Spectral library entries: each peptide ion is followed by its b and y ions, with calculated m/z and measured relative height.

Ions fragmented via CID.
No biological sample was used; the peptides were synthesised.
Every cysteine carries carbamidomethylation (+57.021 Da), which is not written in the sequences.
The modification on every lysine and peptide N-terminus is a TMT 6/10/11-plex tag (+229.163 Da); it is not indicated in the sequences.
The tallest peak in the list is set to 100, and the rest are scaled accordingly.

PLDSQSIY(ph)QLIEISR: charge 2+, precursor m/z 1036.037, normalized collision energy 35
327.223 1 b1+
375.235 10 y3+
440.307 13 b2+
504.278 19 y4+
555.334 100 b3+
607.813 2 y9++
617.362 10 y5+
642.366 26 b4+
651.329 2 y10++
715.358 7 y11++
730.446 10 y6+
758.874 7 y12++
770.425 22 b5+
816.387 4 y13++
857.457 17 b6+
858.504 13 y7+
872.930 7 y14++
970.541 25 b7+
1101.534 14 y8+
1213.570 7 b8+
1214.618 12 y9+
1301.650 24 y10+
1341.629 10 b9+
1429.709 2 y11+
1454.713 10 b10+
1516.741 73 y12+
1567.797 12 b11+
1631.768 7 y13+
1696.840 12 b12+
1744.852 4 y14+
1809.924 6 b13+
1896.956 6 b14+

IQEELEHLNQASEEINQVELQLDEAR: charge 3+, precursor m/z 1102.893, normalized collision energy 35
343.254 3 b1+
375.199 6 y3+
471.313 3 b2+
490.226 9 y4+
554.795 24 b7++
600.355 6 b3+
603.310 18 y5+
611.337 12 b8++
668.359 18 b9++
714.378 9 y12++
729.398 12 b4+
731.368 27 y6+
732.388 42 b10++
767.907 48 b11++
811.423 12 b12++
842.482 9 b5+
843.421 6 y14++
844.452 30 y7+
875.944 27 b13++
940.465 100 b14++
971.525 30 b6+
973.495 55 y8+
986.485 3 y17++
997.007 58 b15++
1054.029 15 b16++
1072.563 27 y9+
1108.584 9 b7+
1118.058 27 b17++
1168.578 73 y20++
1200.622 12 y10+
1221.668 15 b8+
1232.114 18 b19++
1233.099 61 y21++
1289.641 52 y22++
1314.665 36 y11+
1335.711 9 b9+
1354.162 15 y23++
1418.683 6 y24++
1427.749 12 y12+
1463.769 3 b10+
1466.740 12 b23++
1482.713 3 y25++
1531.262 3 b24++
1534.806 3 b11+
1556.792 9 y13+
1685.834 3 y14+
1772.866 6 y15+

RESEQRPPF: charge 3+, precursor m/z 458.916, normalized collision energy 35
166.086 3 y1+
193.639 5 b1++
258.161 14 b2++
263.139 24 y2+
301.677 5 b3++
360.192 62 y3+
366.198 100 b4++
386.271 5 b1+
430.227 22 b5++
508.278 32 b6++
516.293 14 y4+
556.804 3 b7++
602.346 3 b3+
605.331 8 b8++
644.352 32 y5+
773.394 5 y6+
860.426 8 y7+

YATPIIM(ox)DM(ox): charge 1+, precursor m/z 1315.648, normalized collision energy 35
393.234 5 b1+
428.116 2 y3+
464.271 10 b2+
541.200 3 y4+
565.318 46 b3+
751.336 27 y6+
775.455 49 b5+
852.384 9 y7+
888.539 71 b6+
923.421 5 y8+
1035.575 25 b7+
1150.602 100 b8+

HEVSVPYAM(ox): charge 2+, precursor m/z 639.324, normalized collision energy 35
237.090 5 y2+
400.154 1 y3+
439.750 1 b6++
496.272 2 b2+
497.206 95 y4+
521.282 8 b7++
556.801 25 b8++
595.340 5 b3+
596.275 3 y5+
682.372 4 b4+
683.307 3 y6+
781.441 100 b5+
782.375 17 y7+
878.493 1 b6+
1041.557 10 b7+
1112.594 9 b8+

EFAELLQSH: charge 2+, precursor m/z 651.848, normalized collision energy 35
242.629 2 y4++
243.109 34 y2+
359.213 6 b1+
371.167 10 y3+
484.251 15 y4+
506.281 5 b2+
577.318 11 b3+
597.336 20 y5+
706.361 55 b4+
726.378 3 y6+
797.415 3 y7+
819.445 88 b5+
932.529 86 b6+
944.484 5 y8+
1060.588 100 b7+
1147.620 71 b8+

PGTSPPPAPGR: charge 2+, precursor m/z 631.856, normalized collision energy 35
329.193 19 y3+
384.244 12 b2+
400.230 3 y4+
468.749 1 y10++
485.292 31 b3+
497.283 9 y5+
572.324 87 b4+
594.336 16 y6+
669.377 2 b5+
691.389 100 y7+
778.421 32 y8+
879.468 13 y9+
934.520 63 b8+
936.490 12 y10+
1088.594 15 b10+

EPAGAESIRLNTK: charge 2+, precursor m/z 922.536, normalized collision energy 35
359.213 19 b1+
376.276 4 y1+
456.266 1 b2+
477.323 2 y2+
527.303 2 b3+
530.837 3 y7++
570.814 1 b9++
584.324 2 b4+
591.366 3 y3+
627.356 2 b10++
655.361 3 b5+
659.388 2 y10++
684.378 3 b11++
704.450 4 y4+
734.901 9 b12++
743.433 100 y12++
784.404 8 b6+
860.552 5 y5+
871.436 3 b7+

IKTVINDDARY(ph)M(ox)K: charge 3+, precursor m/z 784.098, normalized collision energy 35
343.254 5 b1+
350.760 2 b2++
376.276 17 y1+
401.284 3 b3++
450.818 7 b4++
461.725 3 y4++
497.243 100 y5++
507.360 5 b5++
523.311 46 y2+
554.757 67 y6++
564.381 8 b6++
612.270 5 y7++
621.895 21 b7++
669.292 12 y8++
679.408 32 b8++
700.512 10 b2+
714.927 12 b9++
725.834 17 y9++
766.341 31 y3+
775.368 22 y10++
792.977 7 b10++
801.560 6 b3+
825.892 7 y11++
900.628 36 b4+
914.492 8 b11++
922.442 1 y4+
988.010 5 b12++
993.479 17 y5+
1004.521 8 y12++
1013.712 11 b5+
1108.506 8 y6+
1127.755 7 b6+
1223.533 3 y7+
1242.782 54 b7+
1337.576 4 y8+
1357.809 98 b8+
1428.846 2 b9+

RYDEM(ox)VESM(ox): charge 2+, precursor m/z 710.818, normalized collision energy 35
584.779 100 b7++
628.232 38 y5+
664.362 88 b3+
793.404 12 b4+
1168.551 12 b7+